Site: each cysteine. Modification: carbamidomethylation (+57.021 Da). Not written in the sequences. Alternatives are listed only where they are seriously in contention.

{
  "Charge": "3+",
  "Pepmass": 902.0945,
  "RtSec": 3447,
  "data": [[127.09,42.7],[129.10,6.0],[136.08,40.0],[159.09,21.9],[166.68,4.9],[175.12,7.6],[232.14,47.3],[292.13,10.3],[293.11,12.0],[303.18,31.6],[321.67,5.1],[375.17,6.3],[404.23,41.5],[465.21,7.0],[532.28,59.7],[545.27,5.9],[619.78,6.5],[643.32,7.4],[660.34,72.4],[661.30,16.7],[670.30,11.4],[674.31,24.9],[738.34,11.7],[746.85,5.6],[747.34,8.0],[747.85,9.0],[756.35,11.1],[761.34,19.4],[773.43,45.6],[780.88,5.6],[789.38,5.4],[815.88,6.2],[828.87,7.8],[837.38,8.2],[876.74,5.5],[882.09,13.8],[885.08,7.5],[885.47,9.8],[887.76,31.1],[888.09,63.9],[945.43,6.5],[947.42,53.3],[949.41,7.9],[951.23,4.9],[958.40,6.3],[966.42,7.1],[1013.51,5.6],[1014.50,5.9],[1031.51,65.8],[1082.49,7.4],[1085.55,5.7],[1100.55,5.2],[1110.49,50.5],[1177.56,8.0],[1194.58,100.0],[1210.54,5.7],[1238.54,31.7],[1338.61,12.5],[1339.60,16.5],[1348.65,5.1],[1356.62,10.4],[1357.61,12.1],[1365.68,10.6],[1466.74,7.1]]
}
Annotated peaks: {"175.12": "y1 +R", "232.14": "y2 +G", "303.18": "y3 +A", "404.23": "y4 +T", "532.28": "y5 +Q", "660.34": "y6 +Q", "773.43": "y7 +L", "1031.51": "y9 +EE", "1194.58": "y10 +Y", "1365.68": "y11 +K(+43.01)", "545.27": "b5", "674.31": "b6 +E", "761.34": "b7 +S", "947.42": "b8 +W", "1110.49": "b9 +Y", "1238.54": "b10 +Q", "619.78": "b10++", "1339.60": "b11 +T", "670.30": "b11++", "837.38": "b13++ +K(+43.01)Y", "966.42": "b15++ +EE", "643.32": "y6-NH3", "321.67": "y6-H2O++", "1013.51": "y9-H2O", "1177.56": "y10-NH3", "1348.65": "y11-NH3", "789.38": "y13-NH3++", "465.21": "b8-H2O++", "661.30": "b11-H2O++", "746.85": "b12-H2O++", "747.34": "b12-NH3++", "828.87": "b13-NH3++", "1082.49": "a9", "292.13": "internal YQ", "293.11": "internal YE", "136.08": "imm. Y", "159.09": "imm. W", "747.85": "b12-NH3++ isotope"}
Suggested sequence: SRTEAESWYQTK(+43.01)YEELQQTAGR (confidence 99%)
Mods: carbamylation on K12; Formula: C115H174N34O42; Mass error: +3.4 ppm; Intensity explained: 74%; Cleavages seen: 16 of 21; Taxon: Homo sapiens; Observed mass: 2703.262 Da

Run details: Derived from Homo sapiens. The digesting enzyme was trypsin. The data were collected using HCD fragmentation.